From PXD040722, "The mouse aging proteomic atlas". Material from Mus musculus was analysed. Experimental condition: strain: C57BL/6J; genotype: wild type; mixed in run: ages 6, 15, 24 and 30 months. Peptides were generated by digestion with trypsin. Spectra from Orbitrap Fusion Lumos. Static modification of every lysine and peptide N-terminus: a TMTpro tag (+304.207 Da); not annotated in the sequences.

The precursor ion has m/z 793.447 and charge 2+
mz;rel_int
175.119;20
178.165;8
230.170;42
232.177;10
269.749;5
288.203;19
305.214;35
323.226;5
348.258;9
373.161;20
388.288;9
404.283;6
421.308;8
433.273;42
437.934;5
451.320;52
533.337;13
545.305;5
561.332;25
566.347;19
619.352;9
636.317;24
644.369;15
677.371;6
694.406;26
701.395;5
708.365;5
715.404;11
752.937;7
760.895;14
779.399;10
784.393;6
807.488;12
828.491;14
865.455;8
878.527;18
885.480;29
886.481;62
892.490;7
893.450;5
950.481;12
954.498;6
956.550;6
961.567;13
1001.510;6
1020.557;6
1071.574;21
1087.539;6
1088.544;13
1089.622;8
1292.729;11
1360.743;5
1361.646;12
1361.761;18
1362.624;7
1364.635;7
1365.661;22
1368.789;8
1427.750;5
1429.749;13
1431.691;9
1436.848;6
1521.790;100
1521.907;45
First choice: QQM(ox)ALQDK
Estimated probability: 99%
PTMs: oxidation on M3
Formula: C55[13C]14H118N14[15N]4O21S
Monoisotopic mass: 1584.8791 Da
Share of listed intensity explained: 35%
Cleavages seen: 7 of 7
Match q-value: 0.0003
Precursor neutral mass: 1584.879 Da
Residues the ladder does not order: none
Matched peaks: cleaved tag = 305.21 | b1 = 433.27 | y1 = 451.32 | a2 = 533.34 | b2 = 561.33 | y2 = 566.35 | b3-CH4SO = 644.37 | y3 = 694.41 | b3 = 708.37 | b4-CH4SO = 715.40 | b4 = 779.40 | y4 = 807.49 | b5-CH4SO = 828.49 | y5 = 878.53 | b5 = 892.49 | b6-CH4SO = 956.55 | y6-CH4SO = 961.57 | b7-CH4SO = 1071.57 | y7-CH4SO = 1089.62